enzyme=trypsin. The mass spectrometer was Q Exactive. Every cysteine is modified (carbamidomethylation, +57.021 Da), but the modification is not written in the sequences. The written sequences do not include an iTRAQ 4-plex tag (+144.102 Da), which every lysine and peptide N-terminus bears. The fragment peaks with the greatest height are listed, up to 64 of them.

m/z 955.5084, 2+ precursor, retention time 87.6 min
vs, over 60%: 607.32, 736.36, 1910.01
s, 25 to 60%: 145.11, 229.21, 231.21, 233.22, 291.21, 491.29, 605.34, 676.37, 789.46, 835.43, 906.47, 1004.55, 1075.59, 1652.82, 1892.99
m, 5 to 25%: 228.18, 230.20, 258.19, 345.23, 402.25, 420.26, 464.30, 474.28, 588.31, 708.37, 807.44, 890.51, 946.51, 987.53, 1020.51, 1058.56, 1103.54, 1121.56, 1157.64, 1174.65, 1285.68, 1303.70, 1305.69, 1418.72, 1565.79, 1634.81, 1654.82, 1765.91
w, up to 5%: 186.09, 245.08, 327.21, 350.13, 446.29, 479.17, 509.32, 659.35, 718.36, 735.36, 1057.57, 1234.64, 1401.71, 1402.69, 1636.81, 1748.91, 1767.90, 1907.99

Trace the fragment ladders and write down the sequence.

Neutral mass 1909.002 Da (precursor m/z 955.5084, 2+).

y ions read from the C-terminal end; the starting point is water plus a proton (19.018):
y1 291.21: +272.19 = K(+144.10)
y2 420.26: +129.05 = E
y3 491.29: +71.03 = A
y4 605.34: +114.05 = N
y5 676.37: +71.03 = A
y6 789.46: +113.09 = L/I
y7 890.51: +101.05 = T
y8 1004.55: +114.04 = N
y9 1075.59: +71.04 = A
y10 1174.65: +99.06 = V
y11 1303.70: +129.05 = E
y12 1418.72: +115.02 = D
y13 1565.79: +147.07 = F
y14 1652.82: +87.03 = S
From the final y ion to the whole peptide (MH+): 257.19 = L/I with the terminal +144.10

From the N-terminus, the b series, with one proton (1.007) as its origin:
b1 258.19: +257.18 = L/I with the terminal +144.10
b2 345.23: +87.04 = S
b4 607.32: +262.09 = a gap (could be D + F, or M + M, in either order)
b5 736.36: +129.04 = E
b6 835.43: +99.07 = V
b7 906.47: +71.04 = A
b8 1020.51: +114.04 = N
b9 1121.56: +101.05 = T
b10 1234.64: +113.08 = L/I
b11 1305.69: +71.05 = A

Result: ISFDEVANTLANAEK, 1909.004 Da (calculated). Caveat: nothing in these steps tells L from I.

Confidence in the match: firm
Assigned peaks:
m/z 291.21: y(1)
m/z 420.26: y(2)
m/z 491.29: y(3)
m/z 605.34: y(4)
m/z 676.37: y(5)
m/z 789.46: y(6)
m/z 890.51: y(7)
m/z 1004.55: y(8)
m/z 1075.59: y(9)
m/z 1174.65: y(10)
m/z 1303.70: y(11)
m/z 1418.72: y(12)
m/z 1565.79: y(13)
m/z 1652.82: y(14)
m/z 258.19: b(1)
m/z 345.23: b(2)
m/z 607.32: b(4)
m/z 736.36: b(5)
m/z 835.43: b(6)
m/z 906.47: b(7)
m/z 1020.51: b(8)
m/z 1121.56: b(9)
m/z 1234.64: b(10)
m/z 1305.69: b(11)
m/z 402.25: y(2)-H2O
m/z 588.31: y(4)-NH3
m/z 659.35: y(5)-NH3
m/z 987.53: y(8)-NH3
m/z 1057.57: y(9)-H2O
m/z 1058.56: y(9)-NH3
m/z 1157.64: y(10)-NH3
m/z 1285.68: y(11)-H2O
m/z 1634.81: y(14)-H2O
m/z 327.21: b(2)-H2O
m/z 474.28: b(3)-H2O
m/z 718.36: b(5)-H2O
m/z 1103.54: b(9)-H2O
m/z 1401.71: b(12)-H2O
m/z 1402.69: b(12)-NH3
m/z 230.20: a(1)
m/z 464.30: a(3)
m/z 708.37: a(5)
m/z 807.44: a(6)
m/z 946.51: precursor-H2O 2+
m/z 1910.01: precursor
m/z 186.09: int AN
m/z 245.08: int DE
m/z 350.13: int SFD
m/z 145.11: intact tag